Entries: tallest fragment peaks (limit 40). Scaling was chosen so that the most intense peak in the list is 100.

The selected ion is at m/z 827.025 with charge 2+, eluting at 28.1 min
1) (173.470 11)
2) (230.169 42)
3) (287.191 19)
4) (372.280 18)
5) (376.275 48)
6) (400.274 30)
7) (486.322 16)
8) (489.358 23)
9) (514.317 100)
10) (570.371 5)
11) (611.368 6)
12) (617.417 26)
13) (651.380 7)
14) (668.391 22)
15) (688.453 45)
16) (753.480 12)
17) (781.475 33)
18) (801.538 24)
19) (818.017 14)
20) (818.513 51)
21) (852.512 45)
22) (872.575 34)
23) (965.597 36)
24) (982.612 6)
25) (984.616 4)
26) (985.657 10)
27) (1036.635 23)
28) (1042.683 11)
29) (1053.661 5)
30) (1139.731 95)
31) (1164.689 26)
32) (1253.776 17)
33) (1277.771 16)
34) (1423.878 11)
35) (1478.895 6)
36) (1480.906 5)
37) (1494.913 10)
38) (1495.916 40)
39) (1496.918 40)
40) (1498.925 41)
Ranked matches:
* (+229.16)-GLNPGLAIAQIK(+229.16) | secure
Elemental formula: C70[13C]8H135N17[15N]2O19
Bonds covered: 11 of 11
From protein: Succinate dehydrogenase [ubiquinone] iron-sulfur subunit, mitochondrial (CTHT_0054850, G0SBU7)
Protein's organism: Chaetomium thermophilum
Residues the ladder does not order: none
Labelled peaks:
* 376.275 = y1
* 489.358 = y2
* 617.417 = y3
* 688.453 = y4
* 801.538 = y5
* 872.575 = y6
* 985.657 = y7
* 1042.683 = y8
* 1139.731 = y9
* 570.371 = y9(2+)
* 1253.776 = y10
* 287.191 = b1
* 400.274 = b2
* 514.317 = b3
* 611.368 = b4
* 668.391 = b5
* 781.475 = b6
* 852.512 = b7
* 965.597 = b8
* 1036.635 = b9
* 1164.689 = b10
* 1277.771 = b11
* 372.280 = a2
* 486.322 = a3
* 753.480 = a6
* 818.017 = prec-H2O(2+)
* 818.513 = prec-NH3(2+)
* 230.169 = intact tag

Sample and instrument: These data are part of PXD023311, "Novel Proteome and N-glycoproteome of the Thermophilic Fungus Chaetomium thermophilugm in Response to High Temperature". The sample analysed here came from Thermochaetoides thermophila. Sample conditions: strain: CGMCC 3.17990; material: mycelium; medium: CCM medium; time: 3 days growth; temperature: 30, 50 and 55 °C mixed in one TMT set; fraction: 10. The digesting enzyme was trypsin. Instrument: Q Exactive Plus (fragmentation by HCD).